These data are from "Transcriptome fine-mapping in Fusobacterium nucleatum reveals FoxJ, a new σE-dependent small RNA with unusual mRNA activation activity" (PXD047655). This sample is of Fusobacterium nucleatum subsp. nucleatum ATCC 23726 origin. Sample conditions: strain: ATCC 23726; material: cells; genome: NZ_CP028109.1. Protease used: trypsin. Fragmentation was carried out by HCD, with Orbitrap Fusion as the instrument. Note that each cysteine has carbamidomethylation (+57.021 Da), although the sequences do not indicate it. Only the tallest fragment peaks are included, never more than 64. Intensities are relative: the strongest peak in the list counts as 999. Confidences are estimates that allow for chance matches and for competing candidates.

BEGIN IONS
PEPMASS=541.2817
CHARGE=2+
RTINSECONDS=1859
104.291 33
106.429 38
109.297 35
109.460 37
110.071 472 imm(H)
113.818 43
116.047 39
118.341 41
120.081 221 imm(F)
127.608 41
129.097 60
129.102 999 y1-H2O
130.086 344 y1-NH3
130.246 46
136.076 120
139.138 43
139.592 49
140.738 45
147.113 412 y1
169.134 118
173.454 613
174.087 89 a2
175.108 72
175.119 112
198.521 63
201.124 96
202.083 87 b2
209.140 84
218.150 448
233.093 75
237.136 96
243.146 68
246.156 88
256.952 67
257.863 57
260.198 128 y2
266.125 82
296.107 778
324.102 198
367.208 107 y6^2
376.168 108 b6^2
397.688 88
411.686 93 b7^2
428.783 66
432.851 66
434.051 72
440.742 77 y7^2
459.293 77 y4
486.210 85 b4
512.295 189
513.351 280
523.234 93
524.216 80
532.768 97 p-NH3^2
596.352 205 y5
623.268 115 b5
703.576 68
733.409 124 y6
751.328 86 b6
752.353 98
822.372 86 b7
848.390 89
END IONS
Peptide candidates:
  NSFHHQALK: 0.99
PTMs: none
Theoretical neutral mass: 1080.5465 Da
Mass error: +2.2 ppm
From protein: Peptidase C26 (HMPREF0397_0372, D5RAY7)
Position in protein: 178-186
Measured neutral mass: 1080.549 Da
Residues the ladder does not order: N1-S2